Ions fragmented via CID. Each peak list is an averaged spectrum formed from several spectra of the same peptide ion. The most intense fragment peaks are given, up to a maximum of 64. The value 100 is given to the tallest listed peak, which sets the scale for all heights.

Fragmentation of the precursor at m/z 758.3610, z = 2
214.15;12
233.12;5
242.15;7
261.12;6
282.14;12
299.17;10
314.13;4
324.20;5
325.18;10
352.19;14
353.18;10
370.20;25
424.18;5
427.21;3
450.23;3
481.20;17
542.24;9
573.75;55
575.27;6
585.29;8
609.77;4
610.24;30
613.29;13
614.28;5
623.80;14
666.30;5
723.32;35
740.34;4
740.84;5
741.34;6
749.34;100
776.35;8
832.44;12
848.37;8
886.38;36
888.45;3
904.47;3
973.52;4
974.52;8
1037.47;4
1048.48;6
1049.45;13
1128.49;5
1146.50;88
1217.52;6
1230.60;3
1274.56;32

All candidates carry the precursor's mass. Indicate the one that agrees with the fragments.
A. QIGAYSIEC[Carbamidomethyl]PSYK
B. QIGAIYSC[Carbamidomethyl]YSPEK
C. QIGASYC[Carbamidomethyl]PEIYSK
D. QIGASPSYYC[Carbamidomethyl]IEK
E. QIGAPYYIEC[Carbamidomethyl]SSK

E, that is, QIGAPYYIEC[Carbamidomethyl]SSK.

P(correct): 99%
Peak assignments: a_2 214.15, PY-CO internal 233.12, b_2 242.15, PY internal 261.12, b_3-NH3 282.14, b_3 299.17, b_4-H2O 352.19, b_4-NH3 353.18, b_4 370.20, PYY internal 424.18, b_5-NH3 450.23, y_4 481.20, y_9²⁺ 573.75, y_5 610.24, b_6-NH3 613.29, b_6-NH3 isotope 614.28, PYYIE internal 666.30, y_6 723.32, precursor-H2O²⁺ 749.34, b_7-NH3 776.35, y_7 886.38, b_8-H2O 888.45, y_8 1049.45, y_9-H2O 1128.49, y_9 1146.50, y_10 1217.52, y_11 1274.56